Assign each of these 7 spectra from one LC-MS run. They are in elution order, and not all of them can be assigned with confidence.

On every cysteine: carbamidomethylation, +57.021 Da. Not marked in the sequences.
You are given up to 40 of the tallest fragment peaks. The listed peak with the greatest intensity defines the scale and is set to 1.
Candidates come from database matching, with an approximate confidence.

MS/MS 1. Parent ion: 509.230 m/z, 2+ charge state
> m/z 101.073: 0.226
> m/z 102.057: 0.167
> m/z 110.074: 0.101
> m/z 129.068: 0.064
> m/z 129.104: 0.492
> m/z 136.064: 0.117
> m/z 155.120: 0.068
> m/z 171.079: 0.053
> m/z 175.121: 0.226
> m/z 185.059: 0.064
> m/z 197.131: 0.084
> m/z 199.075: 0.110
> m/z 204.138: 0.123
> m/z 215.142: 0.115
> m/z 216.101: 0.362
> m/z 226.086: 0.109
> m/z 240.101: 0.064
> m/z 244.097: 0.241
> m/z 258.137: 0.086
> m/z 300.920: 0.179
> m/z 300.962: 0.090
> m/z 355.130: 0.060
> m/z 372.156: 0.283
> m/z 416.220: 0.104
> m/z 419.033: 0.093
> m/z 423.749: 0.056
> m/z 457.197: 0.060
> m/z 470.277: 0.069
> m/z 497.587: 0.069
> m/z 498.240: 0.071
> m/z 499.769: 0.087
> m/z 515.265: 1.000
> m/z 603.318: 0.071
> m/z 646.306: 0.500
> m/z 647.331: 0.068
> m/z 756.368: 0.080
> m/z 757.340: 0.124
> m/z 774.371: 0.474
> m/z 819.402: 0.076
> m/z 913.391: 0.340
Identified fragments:
101.073 imm. Q
102.057 imm. E
175.121 y1
216.101 a2
226.086 b2-H2O
244.097 b2
258.137 y4^2
355.130 b3-NH3
372.156 b3
498.240 y4-NH3
515.265 y4
646.306 y5
756.368 y6-H2O
757.340 y6-NH3
774.371 y6
Potential peptides:
1) NEQMPNER (prob. 80%)
2) anything else (prob. 20%)

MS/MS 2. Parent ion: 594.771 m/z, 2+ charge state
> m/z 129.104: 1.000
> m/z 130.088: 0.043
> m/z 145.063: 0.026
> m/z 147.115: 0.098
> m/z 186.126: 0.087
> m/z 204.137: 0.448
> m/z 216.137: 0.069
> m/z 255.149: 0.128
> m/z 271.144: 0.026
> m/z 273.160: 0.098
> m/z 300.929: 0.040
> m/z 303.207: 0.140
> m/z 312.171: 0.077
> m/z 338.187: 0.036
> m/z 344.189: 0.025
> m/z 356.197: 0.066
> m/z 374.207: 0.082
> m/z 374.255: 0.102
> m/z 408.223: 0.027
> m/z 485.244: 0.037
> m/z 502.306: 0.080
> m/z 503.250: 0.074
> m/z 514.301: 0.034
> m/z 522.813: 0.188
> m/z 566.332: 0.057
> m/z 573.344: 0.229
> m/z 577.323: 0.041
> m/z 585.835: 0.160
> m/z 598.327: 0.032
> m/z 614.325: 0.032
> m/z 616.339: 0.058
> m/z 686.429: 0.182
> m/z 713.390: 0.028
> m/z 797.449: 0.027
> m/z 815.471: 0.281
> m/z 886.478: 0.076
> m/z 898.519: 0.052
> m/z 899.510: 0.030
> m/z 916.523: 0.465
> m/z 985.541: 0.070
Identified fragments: -
Potential peptides: unknown

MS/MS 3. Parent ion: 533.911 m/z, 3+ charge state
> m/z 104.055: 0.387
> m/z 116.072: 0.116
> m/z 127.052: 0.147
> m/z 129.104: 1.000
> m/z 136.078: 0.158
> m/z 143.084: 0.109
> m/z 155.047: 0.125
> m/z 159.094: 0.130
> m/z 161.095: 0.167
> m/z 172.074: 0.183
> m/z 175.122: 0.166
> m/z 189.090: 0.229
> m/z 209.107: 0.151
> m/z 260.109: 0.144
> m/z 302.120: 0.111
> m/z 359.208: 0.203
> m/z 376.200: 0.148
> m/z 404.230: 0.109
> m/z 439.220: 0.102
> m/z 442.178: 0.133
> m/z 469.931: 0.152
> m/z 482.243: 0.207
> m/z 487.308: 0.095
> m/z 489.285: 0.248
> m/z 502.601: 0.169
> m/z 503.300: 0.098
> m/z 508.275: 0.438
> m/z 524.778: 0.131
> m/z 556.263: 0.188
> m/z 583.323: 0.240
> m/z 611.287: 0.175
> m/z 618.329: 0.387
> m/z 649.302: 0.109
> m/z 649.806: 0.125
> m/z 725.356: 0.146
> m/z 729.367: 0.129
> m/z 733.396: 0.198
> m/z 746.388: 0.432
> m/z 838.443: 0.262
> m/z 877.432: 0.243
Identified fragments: -
Potential peptides: unassigned

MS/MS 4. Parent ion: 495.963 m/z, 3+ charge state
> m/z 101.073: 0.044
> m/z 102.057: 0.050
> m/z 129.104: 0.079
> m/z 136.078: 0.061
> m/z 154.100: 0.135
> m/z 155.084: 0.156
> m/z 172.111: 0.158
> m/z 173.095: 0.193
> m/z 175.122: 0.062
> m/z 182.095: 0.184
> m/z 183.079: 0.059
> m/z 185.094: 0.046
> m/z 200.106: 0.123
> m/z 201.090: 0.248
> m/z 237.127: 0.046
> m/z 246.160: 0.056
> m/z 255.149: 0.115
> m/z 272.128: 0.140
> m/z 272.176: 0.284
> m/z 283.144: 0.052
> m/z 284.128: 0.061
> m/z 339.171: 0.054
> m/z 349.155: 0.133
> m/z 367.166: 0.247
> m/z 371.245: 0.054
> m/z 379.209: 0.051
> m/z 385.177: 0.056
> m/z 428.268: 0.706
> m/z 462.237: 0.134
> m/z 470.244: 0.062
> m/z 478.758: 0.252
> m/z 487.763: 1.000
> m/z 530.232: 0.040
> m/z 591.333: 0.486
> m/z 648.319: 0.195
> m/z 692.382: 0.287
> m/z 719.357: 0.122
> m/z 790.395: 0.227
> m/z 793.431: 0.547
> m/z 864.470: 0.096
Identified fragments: -
Potential peptides: not identified

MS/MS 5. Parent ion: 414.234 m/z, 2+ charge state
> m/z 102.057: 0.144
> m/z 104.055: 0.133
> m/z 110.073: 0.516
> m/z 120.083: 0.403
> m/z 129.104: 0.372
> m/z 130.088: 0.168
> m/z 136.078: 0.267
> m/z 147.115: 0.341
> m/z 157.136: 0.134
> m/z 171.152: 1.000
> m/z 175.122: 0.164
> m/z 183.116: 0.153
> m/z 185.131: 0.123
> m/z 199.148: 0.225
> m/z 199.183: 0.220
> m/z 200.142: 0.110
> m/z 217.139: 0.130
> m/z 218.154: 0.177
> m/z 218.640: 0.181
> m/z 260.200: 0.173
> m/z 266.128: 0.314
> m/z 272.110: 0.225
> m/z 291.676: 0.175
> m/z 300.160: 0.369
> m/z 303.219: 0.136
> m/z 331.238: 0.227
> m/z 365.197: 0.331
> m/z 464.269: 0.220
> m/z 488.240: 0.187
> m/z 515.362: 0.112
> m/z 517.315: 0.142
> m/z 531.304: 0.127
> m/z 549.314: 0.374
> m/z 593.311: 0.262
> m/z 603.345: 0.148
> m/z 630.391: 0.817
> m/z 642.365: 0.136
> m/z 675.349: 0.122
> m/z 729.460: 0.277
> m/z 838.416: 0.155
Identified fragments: -
Potential peptides: not identified

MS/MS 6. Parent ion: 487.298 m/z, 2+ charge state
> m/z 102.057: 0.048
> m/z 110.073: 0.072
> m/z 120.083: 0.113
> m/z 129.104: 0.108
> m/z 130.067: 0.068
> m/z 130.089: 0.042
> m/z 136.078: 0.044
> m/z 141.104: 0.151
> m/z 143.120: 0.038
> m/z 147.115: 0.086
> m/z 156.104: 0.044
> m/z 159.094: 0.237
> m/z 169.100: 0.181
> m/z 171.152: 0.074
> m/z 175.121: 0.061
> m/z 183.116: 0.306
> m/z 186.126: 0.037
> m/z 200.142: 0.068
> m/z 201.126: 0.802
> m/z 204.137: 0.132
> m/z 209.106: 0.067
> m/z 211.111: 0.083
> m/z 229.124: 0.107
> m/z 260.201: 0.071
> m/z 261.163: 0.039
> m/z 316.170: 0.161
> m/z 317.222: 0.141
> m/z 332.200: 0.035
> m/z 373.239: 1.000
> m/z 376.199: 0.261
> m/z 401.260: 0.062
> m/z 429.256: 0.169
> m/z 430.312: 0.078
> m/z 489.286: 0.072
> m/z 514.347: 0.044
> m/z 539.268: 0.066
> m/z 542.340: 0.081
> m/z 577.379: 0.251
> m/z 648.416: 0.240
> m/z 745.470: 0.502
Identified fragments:
102.057 a1
120.083 imm. F
129.104 y1-H2O
130.089 y1-NH3
141.104 int. PA-CO
147.115 y1
169.100 int. PA
186.126 y2-H2O
201.126 a2
204.137 y2
211.111 b2-H2O
229.124 b2
261.163 int. FL
316.170 int. PAF
317.222 y3
332.200 int. AFL
373.239 y7^2
429.256 int. PAFL
430.312 y4
542.340 int. PAFLL
577.379 y5
648.416 y6
745.470 y7
Potential peptides:
1) EVPAFLLGK (prob. 98%)
Theoretical neutral mass: 972.5644 Da; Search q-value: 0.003

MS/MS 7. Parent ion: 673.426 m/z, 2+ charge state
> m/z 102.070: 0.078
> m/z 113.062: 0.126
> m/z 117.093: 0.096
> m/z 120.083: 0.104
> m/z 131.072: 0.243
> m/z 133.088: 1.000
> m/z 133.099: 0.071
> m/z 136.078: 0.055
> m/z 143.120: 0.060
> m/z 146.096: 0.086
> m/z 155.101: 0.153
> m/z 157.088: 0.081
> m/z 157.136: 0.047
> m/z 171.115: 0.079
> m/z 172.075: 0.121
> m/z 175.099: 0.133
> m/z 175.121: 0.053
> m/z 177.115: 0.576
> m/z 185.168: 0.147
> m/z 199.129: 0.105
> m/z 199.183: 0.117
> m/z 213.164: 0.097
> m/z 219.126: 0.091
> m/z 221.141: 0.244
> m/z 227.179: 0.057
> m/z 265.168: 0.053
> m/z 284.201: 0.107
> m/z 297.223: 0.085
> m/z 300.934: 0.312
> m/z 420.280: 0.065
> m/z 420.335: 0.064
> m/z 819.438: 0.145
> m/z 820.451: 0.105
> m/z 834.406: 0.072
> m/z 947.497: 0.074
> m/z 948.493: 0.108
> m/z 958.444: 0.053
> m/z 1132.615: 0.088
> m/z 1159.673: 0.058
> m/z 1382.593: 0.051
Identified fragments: -
Potential peptides: unidentified

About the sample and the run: Conditions of this sample: material: bacterial cells; medium: meat simulation medium; time: exponential growth phase. For digestion, trypsin was used. Instrument used: Q Exactive HF-X. Fragmentation used: HCD.